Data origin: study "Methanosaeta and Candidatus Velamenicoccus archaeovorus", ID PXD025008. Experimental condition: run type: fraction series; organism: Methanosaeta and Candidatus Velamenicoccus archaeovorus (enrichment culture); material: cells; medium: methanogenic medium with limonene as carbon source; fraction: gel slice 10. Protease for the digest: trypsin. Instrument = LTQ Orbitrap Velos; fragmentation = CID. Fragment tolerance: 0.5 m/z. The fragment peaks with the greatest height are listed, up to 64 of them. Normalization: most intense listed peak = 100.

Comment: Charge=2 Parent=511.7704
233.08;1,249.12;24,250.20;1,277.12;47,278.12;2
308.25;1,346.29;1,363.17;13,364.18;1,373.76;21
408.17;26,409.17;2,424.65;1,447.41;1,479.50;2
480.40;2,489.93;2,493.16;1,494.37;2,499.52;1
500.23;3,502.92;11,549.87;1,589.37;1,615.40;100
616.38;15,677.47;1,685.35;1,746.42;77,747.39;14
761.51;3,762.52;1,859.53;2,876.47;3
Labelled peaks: a(2) = 249.12, b(2) = 277.12, y(3) = 346.29, y(7)++ = 373.76, b(3) = 408.17, b(3) isotope = 409.17, y(5)-H2O = 500.23, prec-H2O++ = 502.92, y(6) = 615.40, y(6) isotope = 616.38, y(7) = 746.42, y(7) isotope = 747.39, b(8) = 876.47
Peptide candidates:
  YLMPATAQK, high, 99%
Elemental formula: C46H75N11O13S | Bonds covered: 4 of 8 | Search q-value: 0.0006